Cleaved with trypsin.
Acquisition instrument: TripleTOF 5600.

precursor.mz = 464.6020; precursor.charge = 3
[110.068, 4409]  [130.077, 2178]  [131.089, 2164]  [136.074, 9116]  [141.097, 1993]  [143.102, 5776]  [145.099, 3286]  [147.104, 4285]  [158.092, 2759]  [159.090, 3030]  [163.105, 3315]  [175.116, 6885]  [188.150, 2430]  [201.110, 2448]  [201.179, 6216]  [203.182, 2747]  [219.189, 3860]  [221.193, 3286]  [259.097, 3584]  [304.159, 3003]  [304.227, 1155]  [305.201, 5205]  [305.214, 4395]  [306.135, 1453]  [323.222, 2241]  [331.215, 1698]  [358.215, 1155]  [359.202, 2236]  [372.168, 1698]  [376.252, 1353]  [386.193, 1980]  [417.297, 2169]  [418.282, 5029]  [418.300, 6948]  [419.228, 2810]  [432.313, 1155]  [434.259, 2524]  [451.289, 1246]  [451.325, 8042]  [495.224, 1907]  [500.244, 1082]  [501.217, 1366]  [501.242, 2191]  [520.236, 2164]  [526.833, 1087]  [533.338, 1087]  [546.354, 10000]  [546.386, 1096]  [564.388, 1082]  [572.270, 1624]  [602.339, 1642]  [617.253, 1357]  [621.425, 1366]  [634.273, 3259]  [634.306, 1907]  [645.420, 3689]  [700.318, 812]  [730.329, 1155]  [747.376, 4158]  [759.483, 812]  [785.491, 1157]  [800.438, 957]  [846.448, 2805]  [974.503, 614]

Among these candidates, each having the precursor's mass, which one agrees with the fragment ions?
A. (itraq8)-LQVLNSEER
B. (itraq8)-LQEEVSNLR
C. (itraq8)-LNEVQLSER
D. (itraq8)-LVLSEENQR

Candidate A, (itraq8)-LQVLNSEER. Matched b and y ions per candidate: 10 for A, 6 for B, 4 for C and 3 for D.

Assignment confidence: 99%
What each peak is: 158.092 y1-NH3 | 175.116 y1 | 304.159 y2 | 305.214 whole tag | 418.300 b1 | 520.236 y4 | 546.354 b2 | 617.253 y5-NH3 | 634.273 y5 | 645.420 b3 | 730.329 y6-NH3 | 747.376 y6 | 846.448 y7 | 974.503 y8